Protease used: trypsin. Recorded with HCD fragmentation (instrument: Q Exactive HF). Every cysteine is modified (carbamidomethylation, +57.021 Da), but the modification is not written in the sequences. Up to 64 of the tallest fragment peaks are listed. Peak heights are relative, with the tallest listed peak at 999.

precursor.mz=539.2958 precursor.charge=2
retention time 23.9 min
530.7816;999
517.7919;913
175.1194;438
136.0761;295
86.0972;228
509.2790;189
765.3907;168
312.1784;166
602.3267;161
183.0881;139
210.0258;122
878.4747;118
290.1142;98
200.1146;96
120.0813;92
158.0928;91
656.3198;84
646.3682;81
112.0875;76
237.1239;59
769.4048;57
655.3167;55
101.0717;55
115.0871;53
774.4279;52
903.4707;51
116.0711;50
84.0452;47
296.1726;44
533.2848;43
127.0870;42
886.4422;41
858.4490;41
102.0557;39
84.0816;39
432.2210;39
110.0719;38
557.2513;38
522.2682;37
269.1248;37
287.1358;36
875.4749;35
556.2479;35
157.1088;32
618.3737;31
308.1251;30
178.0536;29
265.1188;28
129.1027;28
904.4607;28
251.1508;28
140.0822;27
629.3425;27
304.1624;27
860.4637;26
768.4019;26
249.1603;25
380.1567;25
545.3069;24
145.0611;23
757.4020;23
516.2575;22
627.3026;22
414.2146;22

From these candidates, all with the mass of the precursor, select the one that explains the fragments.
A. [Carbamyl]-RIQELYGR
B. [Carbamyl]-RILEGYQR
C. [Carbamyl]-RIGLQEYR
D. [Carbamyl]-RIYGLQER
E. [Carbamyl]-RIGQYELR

(D)
The number of matched b and y ions is 5 for A, 5 for B, 5 for C, 12 for D and 5 for E.

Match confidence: 90%
Fragment matches: 175.1194: y1, 304.1624: y2, 432.2210: y3, 545.3069: y4, 602.3267: y5, 765.3907: y6, 878.4747: y7, 200.1146: b1, 533.2848: b4, 646.3682: b5, 774.4279: b6, 903.4707: b7, 157.1088: y1-H2O, 158.0928: y1-NH3, 287.1358: y2-NH3, 414.2146: y3-H2O, 860.4637: y7-H2O, 296.1726: b2-NH3, 516.2575: b4-NH3, 629.3425: b5-NH3, 757.4020: b6-NH3, 886.4422: b7-NH3, 618.3737: a5, 875.4749: a7, 530.7816: p-NH3 2+, 84.0452: imm(E-H2O), 86.0972: imm(L/I), 101.0717: imm(Q), 102.0557: imm(E), 112.0875: imm(R-NH3), 136.0761: imm(Y)